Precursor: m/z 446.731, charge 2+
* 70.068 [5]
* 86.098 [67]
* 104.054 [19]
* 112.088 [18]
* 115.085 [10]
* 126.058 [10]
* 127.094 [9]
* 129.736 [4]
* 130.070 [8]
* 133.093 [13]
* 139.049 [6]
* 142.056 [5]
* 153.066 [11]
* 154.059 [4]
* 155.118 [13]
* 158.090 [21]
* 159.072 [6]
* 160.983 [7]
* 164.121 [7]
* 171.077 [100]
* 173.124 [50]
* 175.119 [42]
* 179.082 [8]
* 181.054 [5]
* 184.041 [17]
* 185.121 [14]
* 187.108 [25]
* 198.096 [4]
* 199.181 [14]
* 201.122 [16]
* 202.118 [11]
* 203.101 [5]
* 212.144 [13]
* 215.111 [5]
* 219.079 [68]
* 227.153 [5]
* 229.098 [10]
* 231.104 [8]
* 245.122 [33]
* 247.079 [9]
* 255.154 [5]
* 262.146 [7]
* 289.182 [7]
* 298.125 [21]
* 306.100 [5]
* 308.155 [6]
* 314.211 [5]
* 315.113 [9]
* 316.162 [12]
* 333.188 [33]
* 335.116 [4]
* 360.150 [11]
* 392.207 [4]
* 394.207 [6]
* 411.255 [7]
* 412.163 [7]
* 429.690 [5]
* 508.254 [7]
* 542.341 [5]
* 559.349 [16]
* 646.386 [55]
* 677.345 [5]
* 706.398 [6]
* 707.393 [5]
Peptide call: DMSLIASR (99%)
Chemical formula: C36H65N11O13S; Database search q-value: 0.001; From protein: Uncharacterized protein LOC107964493 (LOC107964493, A0A7M7IG91); Species: Apis mellifera; Order not fixed by the main ion series: D1-M2
Peaks accounted for: 86.098 = L/I immonium | 104.054 = M immonium | 112.088 = R-NH3 immonium | 158.090 = y1-NH3+ | 159.072 = AS internal | 175.119 = y1+ | 201.122 = SL internal | 219.079 = a2+ | 245.122 = y2-NH3+ | 247.079 = b2+ | 262.146 = y2+ | 306.100 = a3+ | 314.211 = SLI internal | 316.162 = y3-NH3+ | 333.188 = y3+ | 542.341 = y5-NH3+ | 559.349 = y5+ | 646.386 = y6+

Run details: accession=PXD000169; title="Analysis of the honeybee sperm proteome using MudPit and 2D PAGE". The sample originates from Apis mellifera. Experimental condition: material: sperm; time: adult male, 2-3 weeks after emergence; method: MudPIT, strong cation exchange then C18, Agilent QTOF. Proteolysis: trypsin.